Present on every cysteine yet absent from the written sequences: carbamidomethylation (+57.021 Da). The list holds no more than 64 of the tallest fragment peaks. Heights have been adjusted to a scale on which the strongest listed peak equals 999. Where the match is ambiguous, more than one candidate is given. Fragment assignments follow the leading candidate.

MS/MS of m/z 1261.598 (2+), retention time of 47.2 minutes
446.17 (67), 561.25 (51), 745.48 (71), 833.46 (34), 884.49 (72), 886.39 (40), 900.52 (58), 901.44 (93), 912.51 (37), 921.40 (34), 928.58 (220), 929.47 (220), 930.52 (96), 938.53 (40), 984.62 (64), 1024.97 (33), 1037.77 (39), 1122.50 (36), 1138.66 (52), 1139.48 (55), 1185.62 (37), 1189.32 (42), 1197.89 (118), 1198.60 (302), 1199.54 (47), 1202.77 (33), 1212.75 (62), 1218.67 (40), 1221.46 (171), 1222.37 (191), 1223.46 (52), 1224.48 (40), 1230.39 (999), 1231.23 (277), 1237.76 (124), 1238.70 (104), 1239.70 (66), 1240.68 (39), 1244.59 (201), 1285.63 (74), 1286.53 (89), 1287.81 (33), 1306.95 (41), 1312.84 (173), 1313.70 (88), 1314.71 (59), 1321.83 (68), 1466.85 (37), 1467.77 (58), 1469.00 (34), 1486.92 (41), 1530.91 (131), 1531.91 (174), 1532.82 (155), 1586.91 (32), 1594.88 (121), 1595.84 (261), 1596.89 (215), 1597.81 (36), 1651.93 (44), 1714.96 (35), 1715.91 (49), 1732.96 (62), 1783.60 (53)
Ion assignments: 928.58 = b8, 1237.76 = b11, 1594.88 = y14, 1238.70 = b11 13C, 1285.63 = y11, 1321.83 = b12-NH3, 446.17 = y4, 900.52 = a8, 1467.77 = b13-H2O, 1138.66 = b10, 561.25 = y5, 938.53 = y8, 1037.77 = y9, 1714.96 = y15-NH3, 921.40 = y8-NH3
Match: AILSEYNHPLVTM[+15.9949]VETM[+15.9949]DEAAR
Estimated probability: 90%
Elemental formula: C107H172N28O38S2
Calculated mass: 2521.1829 Da
Share of listed intensity explained: 18%
Backbone bonds with an ion: 7 of 21
Species: Cutibacterium granulosum
Measured neutral mass: 2521.181 Da

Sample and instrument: Sample from Cutibacterium granulosum DSM 20700. Protein cleavage by trypsin. Spectra were acquired by CID fragmentation; the instrument was Orbitrap Fusion Lumos. Fragments were measured at unit resolution, so match them within 0.5 m/z.